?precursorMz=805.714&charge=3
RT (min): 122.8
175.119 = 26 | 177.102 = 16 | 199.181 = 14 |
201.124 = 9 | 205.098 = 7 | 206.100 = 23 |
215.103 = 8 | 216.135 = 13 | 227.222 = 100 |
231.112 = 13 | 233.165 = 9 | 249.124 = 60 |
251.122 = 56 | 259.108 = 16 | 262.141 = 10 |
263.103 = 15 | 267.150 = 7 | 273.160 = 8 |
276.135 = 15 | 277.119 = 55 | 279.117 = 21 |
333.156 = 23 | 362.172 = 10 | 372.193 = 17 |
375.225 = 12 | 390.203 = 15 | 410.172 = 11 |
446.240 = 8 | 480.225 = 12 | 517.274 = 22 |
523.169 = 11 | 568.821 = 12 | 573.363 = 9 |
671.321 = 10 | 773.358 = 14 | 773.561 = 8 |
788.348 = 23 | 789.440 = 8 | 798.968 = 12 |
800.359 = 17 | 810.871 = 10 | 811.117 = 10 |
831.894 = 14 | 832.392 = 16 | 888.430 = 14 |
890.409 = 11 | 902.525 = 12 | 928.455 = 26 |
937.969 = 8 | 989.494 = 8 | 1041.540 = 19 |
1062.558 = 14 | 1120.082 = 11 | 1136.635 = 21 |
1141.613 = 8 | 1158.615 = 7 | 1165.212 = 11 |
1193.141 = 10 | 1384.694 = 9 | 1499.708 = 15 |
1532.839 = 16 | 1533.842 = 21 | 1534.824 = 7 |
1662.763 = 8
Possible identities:
1) MFFDVLYDEDVIKEEGFYR [0.99]
Theoretical neutral mass: 2414.1141 Da; Share of listed intensity explained: 27%; Cleavages seen: 11 of 18; From protein: Eukaryotic translation initiation factor 4 gamma 1-like isoform X1 (eif4g1b, A0AC58HE06); Residues: 1638-1656
Annotated peaks: 175.119 y1 | 251.122 a2 | 279.117 b2 | 362.172 FDV internal | 410.172 FFD internal | 523.169 YDED internal | 671.321 y5 | 800.359 y6 | 831.894 y13^2 | 832.392 y13^2 13C | 888.430 y14^2 | 928.455 y7 | 937.969 y15^2 | 1041.540 y8 | 1384.694 y11 | 1499.708 y12 | 1662.763 y13

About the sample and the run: Sample species: Danio rerio. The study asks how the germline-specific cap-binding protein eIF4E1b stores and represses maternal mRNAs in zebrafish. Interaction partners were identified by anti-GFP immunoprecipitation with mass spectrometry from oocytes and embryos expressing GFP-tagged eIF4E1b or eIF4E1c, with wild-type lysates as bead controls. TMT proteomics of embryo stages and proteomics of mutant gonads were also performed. Protease: trypsin. How were the ions fragmented? By HCD.